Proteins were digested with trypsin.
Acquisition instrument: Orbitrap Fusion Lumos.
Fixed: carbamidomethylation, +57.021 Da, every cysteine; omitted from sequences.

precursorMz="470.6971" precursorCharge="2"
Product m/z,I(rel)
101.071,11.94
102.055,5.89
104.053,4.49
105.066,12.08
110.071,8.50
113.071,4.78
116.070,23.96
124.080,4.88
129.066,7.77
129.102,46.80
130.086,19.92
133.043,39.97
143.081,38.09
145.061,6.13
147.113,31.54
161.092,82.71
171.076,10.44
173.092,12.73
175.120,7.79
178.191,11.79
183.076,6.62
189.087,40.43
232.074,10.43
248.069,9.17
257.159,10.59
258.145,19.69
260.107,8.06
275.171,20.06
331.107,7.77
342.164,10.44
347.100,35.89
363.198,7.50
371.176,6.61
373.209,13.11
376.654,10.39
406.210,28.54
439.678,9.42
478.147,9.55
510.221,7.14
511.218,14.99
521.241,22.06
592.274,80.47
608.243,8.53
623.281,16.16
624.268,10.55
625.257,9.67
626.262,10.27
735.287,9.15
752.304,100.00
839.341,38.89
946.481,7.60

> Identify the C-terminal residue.
Lysine [K].

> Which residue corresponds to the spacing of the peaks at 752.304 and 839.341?
Delta = 87.037; match: serine (S) (residue mass 87.032).

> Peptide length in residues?
Length: 8 residues.

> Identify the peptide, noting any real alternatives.
- TSCADMQK - 99%

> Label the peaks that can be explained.
y1 +K 147.113
y2 +Q 275.171
y3 +M 406.210
y4 +D 521.241
y5 +A 592.274
y6 +C 752.304
y6(2+) 376.654
y7 +S 839.341
b2 +TS 189.087
y1-H2O 129.102
y1-NH3 130.086
y2-H2O 257.159
y2-NH3 258.145
y6-NH3 735.287
b2-H2O 171.076
b3-H2O 331.107
a2 161.092
int(CA) 232.074
int(SC) 248.069
int(MQ) 260.107
int(CAD) 347.100
Imm-Q 101.071
Imm-M 104.053
Imm-C(cam) 133.043

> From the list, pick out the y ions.
y1, y2, y3, y4, y5, y6 and y7.

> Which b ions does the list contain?
b2.